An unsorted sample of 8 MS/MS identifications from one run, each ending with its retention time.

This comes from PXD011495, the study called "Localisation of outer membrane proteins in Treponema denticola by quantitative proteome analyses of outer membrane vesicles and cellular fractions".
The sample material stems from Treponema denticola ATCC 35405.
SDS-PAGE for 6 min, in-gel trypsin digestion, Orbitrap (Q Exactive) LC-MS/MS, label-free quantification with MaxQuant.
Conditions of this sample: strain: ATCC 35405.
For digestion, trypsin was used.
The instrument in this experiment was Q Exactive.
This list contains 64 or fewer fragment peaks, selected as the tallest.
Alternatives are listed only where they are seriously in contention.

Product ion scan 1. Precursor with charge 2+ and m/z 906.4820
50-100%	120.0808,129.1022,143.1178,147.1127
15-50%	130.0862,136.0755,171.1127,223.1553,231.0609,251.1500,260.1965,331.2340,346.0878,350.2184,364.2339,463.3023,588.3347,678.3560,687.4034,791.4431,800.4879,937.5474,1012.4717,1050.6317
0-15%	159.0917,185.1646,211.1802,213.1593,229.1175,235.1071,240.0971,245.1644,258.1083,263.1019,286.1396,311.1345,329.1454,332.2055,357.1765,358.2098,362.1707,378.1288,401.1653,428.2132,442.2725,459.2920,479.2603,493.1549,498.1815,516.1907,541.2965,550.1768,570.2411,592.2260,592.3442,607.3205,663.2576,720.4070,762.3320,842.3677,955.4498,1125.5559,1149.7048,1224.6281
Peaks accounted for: 120.08 -> F immonium, 129.10 -> y1-H2O, 130.09 -> y1-NH3, 143.12 -> a2, 147.11 -> y1, 171.11 -> b2, 185.16 -> internal VL-CO, 213.16 -> internal VL, 223.16 -> internal LH-CO, 229.12 -> internal ID, 231.06 -> internal DD, 235.11 -> internal DF-CO, 240.10 -> internal EQ-H2O, 251.15 -> internal LH, 258.11 -> internal EQ, 260.20 -> y2, 263.10 -> internal DF, 286.14 -> b3, 311.13 -> internal EQA-H2O, 329.15 -> internal EQA, 331.23 -> y3, 346.09 -> internal DDD, 350.22 -> internal VLH, 357.18 -> internal VEQ, 362.17 -> internal DFV, 364.23 -> internal LHI, 378.13 -> internal DDF, 401.17 -> b4, 428.21 -> internal VEQA, 459.29 -> y4, 463.30 -> internal VLHI, 479.26 -> internal HIVE, 493.15 -> internal DDDF, 498.18 -> b5-H2O, 516.19 -> b5, 588.33 -> y5, 663.26 -> b6, 687.40 -> y6, 762.33 -> b7, 800.49 -> y7, 937.55 -> y8, 1012.47 -> b9, 1050.63 -> y9, 1125.56 -> b10, 1149.70 -> y10, 1224.63 -> b11
Sequences that fit:
  GIDDDFVLHIVEQALK (prob. 0.99)
RT: 81.6 min

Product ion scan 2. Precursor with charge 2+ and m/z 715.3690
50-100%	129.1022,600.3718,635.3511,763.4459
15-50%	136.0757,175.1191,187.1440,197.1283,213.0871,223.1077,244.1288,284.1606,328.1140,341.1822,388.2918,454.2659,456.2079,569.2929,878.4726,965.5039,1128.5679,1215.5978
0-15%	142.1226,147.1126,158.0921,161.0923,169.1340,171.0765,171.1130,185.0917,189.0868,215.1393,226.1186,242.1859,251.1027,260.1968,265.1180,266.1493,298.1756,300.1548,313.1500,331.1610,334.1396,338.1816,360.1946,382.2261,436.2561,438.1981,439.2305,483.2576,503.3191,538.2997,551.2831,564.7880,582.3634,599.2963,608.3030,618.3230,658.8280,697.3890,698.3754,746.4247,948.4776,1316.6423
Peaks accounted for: 136.08 -> Y immonium, 158.09 -> y1-NH3, 161.09 -> internal TS-CO, 171.08 -> internal TS-H2O, 175.12 -> y1, 187.14 -> a2, 189.09 -> internal TS, 197.13 -> b2-H2O, 215.14 -> b2, 223.11 -> internal SY-CO, 244.13 -> internal DK, 251.10 -> internal SY, 265.12 -> internal TY, 284.16 -> b3-H2O, 298.18 -> internal PVT, 313.15 -> internal SDK-H2O, 331.16 -> internal SDK, 338.18 -> y2, 341.18 -> internal DKP, 382.23 -> y6++, 439.23 -> y3, 483.26 -> y8++, 538.30 -> y4, 564.79 -> y9++, 599.30 -> y10-H2O++, 608.30 -> y10++, 618.32 -> y5-NH3, 635.35 -> y5, 658.83 -> y11++, 746.42 -> y6-NH3, 763.45 -> y6, 878.47 -> y7, 948.48 -> y8-NH3, 965.50 -> y8, 1128.57 -> y9, 1215.60 -> y10, 1316.64 -> y11
Sequences that fit:
  ITSYSDKPVTYR (prob. 0.99)
RT: 32.0 min

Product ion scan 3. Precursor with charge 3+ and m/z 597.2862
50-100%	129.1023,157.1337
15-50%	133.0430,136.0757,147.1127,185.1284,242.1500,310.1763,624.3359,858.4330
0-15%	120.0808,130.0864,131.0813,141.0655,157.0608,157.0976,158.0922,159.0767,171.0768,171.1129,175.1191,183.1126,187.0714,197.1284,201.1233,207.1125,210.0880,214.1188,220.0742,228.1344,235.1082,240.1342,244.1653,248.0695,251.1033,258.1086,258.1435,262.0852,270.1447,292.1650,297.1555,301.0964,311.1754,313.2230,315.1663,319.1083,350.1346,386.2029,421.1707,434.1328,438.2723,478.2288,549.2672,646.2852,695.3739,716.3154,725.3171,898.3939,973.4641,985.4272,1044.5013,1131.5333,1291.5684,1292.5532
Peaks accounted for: 129.10 -> y1-H2O, 130.09 -> y1-NH3, 131.08 -> internal GT-CO, 133.04 -> C(cam) immonium, 136.08 -> Y immonium, 141.07 -> internal GT-H2O, 147.11 -> y1, 157.10 -> internal GV, 157.13 -> a2, 159.08 -> internal GT, 171.11 -> internal IG, 185.13 -> b2, 187.07 -> internal AD, 207.11 -> internal YA-CO, 214.12 -> internal GVG, 220.07 -> internal C(cam)S-CO, 235.11 -> internal YA, 240.13 -> internal EK-H2O, 242.15 -> b3, 248.07 -> internal C(cam)S, 258.11 -> internal AGE, 258.14 -> internal EK, 262.09 -> internal TC(cam), 292.17 -> y2-H2O, 297.16 -> internal GEK-H2O, 301.10 -> internal GTC(cam)-H2O, 310.18 -> y2, 315.17 -> internal GEK, 319.11 -> internal GTC(cam), 350.13 -> internal ADY, 386.20 -> internal AGEK, 421.17 -> internal ADYA, 434.13 -> internal C(cam)SAD, 438.27 -> y3, 478.23 -> y8-H2O++, 624.34 -> y5, 646.29 -> y11++, 695.37 -> y6, 716.32 -> y13-H2O++, 725.32 -> y13++, 858.43 -> y7, 973.46 -> y8, 1044.50 -> y9, 1131.53 -> y10, 1291.57 -> y11
Sequences that fit:
  AIGVGTC(cam)SADYAGEKYK (prob. 0.99)
RT: 40.2 min

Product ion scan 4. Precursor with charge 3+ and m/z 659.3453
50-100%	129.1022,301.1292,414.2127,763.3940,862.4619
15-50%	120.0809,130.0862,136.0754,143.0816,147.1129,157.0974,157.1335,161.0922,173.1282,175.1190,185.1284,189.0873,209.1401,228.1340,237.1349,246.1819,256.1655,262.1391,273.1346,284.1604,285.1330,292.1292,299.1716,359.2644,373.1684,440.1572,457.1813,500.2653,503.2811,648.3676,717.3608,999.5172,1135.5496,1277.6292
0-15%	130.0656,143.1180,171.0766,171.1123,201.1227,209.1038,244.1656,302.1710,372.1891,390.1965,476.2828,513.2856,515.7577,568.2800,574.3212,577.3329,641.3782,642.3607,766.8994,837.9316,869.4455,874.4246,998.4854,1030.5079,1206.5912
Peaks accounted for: 129.10 -> y1-H2O, 130.09 -> y1-NH3, 147.11 -> y1, 161.09 -> a2, 171.08 -> b2-H2O, 189.09 -> b2, 228.13 -> internal AVG, 256.17 -> internal IAA, 262.14 -> y2, 284.16 -> b3-H2O, 299.17 -> internal AAVG, 302.17 -> b3, 372.19 -> y3-H2O, 373.17 -> y3-NH3, 390.20 -> y3, 503.28 -> y4, 568.28 -> y10++, 574.32 -> y5, 717.36 -> y14++, 766.90 -> y15++, 837.93 -> y17++, 869.45 -> y8, 998.49 -> y9, 1135.55 -> y10, 1206.59 -> y11, 1277.63 -> y12
Sequences that fit:
  TSIAAVGVAAHETGHAIQDK (prob. 0.99)
RT: 44.8 min

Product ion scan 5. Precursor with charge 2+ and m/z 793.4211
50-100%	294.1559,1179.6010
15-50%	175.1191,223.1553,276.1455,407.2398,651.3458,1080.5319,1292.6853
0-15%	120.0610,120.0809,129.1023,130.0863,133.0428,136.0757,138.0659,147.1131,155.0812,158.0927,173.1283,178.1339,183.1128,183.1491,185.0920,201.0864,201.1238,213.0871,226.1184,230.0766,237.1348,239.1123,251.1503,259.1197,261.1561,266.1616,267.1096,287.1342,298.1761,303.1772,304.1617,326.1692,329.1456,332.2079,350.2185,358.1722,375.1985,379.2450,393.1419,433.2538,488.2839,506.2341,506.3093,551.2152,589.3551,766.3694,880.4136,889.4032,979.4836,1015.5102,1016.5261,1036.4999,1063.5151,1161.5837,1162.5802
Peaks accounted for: 129.10 -> a2, 136.08 -> Y immonium, 158.09 -> y1-NH3, 173.13 -> internal VT-CO, 175.12 -> y1, 183.11 -> internal VT-H2O, 201.09 -> internal AE, 201.12 -> internal VT, 223.16 -> internal HI-CO, 230.08 -> internal ND, 237.13 -> internal VH, 251.15 -> internal HI, 266.16 -> a3, 276.15 -> b3-H2O, 287.13 -> y2-NH3, 294.16 -> b3, 304.16 -> y2, 329.15 -> internal VND, 350.22 -> internal VHI, 358.17 -> y3-NH3, 375.20 -> y3, 379.25 -> a4, 393.14 -> internal NDY, 407.24 -> b4, 488.28 -> y4, 506.31 -> b5, 651.35 -> y5, 766.37 -> y6, 880.41 -> y7, 979.48 -> y8, 1063.52 -> y9-NH3, 1080.53 -> y9, 1161.58 -> y10-H2O, 1162.58 -> y10-NH3, 1179.60 -> y10, 1292.69 -> y11
Sequences that fit:
  GVHIVTVNDYLAER (prob. 0.99)
RT: 61.0 min

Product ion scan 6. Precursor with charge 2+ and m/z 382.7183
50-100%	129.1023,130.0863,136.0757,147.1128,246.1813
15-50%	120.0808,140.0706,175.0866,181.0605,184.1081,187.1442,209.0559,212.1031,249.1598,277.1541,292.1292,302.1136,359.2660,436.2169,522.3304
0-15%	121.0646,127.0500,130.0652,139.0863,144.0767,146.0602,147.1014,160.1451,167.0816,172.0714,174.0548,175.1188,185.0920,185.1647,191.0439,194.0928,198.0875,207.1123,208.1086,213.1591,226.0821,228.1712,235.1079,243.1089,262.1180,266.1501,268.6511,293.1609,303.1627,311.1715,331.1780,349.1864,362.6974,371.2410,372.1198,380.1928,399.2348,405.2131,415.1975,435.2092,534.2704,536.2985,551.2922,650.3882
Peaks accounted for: 129.10 -> y1-H2O, 130.09 -> y1-NH3, 136.08 -> Y immonium, 144.08 -> a2, 147.11 -> y1, 172.07 -> b2, 226.08 -> b3-NH3, 228.17 -> y2-H2O, 243.11 -> b3, 246.18 -> y2, 292.13 -> internal GAY, 359.27 -> y3, 405.21 -> internal GAYI, 522.33 -> y4, 650.39 -> y6
Sequences that fit:
  NGAYIVK (prob. 0.99)
RT: 29.3 min

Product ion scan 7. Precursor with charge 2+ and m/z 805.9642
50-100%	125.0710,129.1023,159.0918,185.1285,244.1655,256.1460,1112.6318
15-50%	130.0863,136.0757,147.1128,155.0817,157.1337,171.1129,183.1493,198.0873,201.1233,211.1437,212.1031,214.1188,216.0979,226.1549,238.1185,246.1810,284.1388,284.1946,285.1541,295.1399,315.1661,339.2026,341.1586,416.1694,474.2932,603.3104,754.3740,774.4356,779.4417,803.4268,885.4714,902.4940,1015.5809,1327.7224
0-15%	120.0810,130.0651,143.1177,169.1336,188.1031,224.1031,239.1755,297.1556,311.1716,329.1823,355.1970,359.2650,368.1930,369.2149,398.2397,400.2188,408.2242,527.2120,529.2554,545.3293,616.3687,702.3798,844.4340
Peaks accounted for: 129.10 -> y1-H2O, 130.09 -> y1-NH3, 147.11 -> y1, 157.13 -> a2, 185.13 -> b2, 246.18 -> y2, 284.19 -> b3, 285.15 -> internal AVN, 297.16 -> internal VNT-H2O, 315.17 -> internal VNT, 339.20 -> internal PIQ, 359.27 -> y3, 398.24 -> b4, 400.22 -> internal IQGT, 474.29 -> y4, 545.33 -> y5, 616.37 -> y6, 774.44 -> y8, 885.47 -> y9-NH3, 902.49 -> y9, 1015.58 -> y10, 1112.63 -> y11, 1327.72 -> y13
Sequences that fit:
  IAVNTPIQGTAADIVK (prob. 0.90)
RT: 65.2 min

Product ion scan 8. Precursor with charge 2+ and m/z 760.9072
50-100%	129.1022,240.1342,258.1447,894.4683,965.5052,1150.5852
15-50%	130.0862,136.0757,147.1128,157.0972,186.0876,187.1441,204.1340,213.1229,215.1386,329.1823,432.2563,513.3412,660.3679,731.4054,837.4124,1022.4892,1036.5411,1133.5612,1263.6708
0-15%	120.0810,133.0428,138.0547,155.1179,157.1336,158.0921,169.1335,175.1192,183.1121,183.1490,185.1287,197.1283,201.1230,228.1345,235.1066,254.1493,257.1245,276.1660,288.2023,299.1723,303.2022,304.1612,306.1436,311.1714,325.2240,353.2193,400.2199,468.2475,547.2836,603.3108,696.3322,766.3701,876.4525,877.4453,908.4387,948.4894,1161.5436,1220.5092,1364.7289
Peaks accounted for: 129.10 -> a2, 130.09 -> y1-NH3, 136.08 -> Y immonium, 147.11 -> y1, 157.10 -> b2, 157.13 -> internal AI-CO, 158.09 -> internal NA-CO, 183.11 -> internal VT-H2O, 185.13 -> internal AI, 186.09 -> internal NA, 187.14 -> internal TI-CO, 197.13 -> internal TI-H2O, 201.12 -> internal VT, 215.14 -> internal TI, 228.13 -> internal IN, 235.11 -> internal AY, 240.13 -> b3-H2O, 257.12 -> internal NAA, 258.14 -> b3, 299.17 -> internal INA, 306.14 -> internal AAY, 311.17 -> internal TIN-H2O, 329.18 -> internal TIN, 353.22 -> b4-H2O, 400.22 -> internal TINA, 432.26 -> y3, 468.25 -> b5-NH3, 547.28 -> y4, 660.37 -> y5, 731.41 -> y6, 876.45 -> y7-H2O, 877.45 -> y7-NH3, 894.47 -> y7, 965.51 -> y8, 1036.54 -> y9, 1133.56 -> y10-NH3, 1150.59 -> y10, 1263.67 -> y11, 1364.73 -> y12
Sequences that fit:
  GVTINAAYAIDREK (prob. 0.99)
RT: 49.4 min